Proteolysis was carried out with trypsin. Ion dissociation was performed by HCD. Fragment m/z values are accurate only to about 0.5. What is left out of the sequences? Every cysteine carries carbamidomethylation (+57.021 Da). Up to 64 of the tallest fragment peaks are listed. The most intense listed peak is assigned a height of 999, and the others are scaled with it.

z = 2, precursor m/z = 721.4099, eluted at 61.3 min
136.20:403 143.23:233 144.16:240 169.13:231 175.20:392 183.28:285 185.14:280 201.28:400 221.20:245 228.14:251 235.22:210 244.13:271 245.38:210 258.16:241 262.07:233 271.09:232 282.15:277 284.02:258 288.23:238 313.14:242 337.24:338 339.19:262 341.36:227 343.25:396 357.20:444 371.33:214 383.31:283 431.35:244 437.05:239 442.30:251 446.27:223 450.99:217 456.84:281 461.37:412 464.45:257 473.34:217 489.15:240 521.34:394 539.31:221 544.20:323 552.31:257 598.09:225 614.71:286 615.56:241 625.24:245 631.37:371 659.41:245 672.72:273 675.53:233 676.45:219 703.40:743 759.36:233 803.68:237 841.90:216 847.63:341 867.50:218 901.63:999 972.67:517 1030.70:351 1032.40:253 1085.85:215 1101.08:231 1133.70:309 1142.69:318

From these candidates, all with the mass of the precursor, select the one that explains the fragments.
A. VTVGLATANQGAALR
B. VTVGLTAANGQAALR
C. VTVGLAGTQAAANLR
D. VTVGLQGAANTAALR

The answer is C. b and y ion matches: 10 for A, 8 for B, 13 for C and 8 for D.

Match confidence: high, 99%
Peak annotations: 175.20 (y1) | 183.28 (b2-H2O) | 201.28 (b2) | 282.15 (b3-H2O) | 288.23 (y2) | 339.19 (b4-H2O) | 357.20 (b4) | 442.30 (a5 or y9-H2O²⁺) | 473.34 (y4) | 544.20 (y5) | 901.63 (y9) | 972.67 (y10) | 1085.85 (y11) | 1142.69 (y12)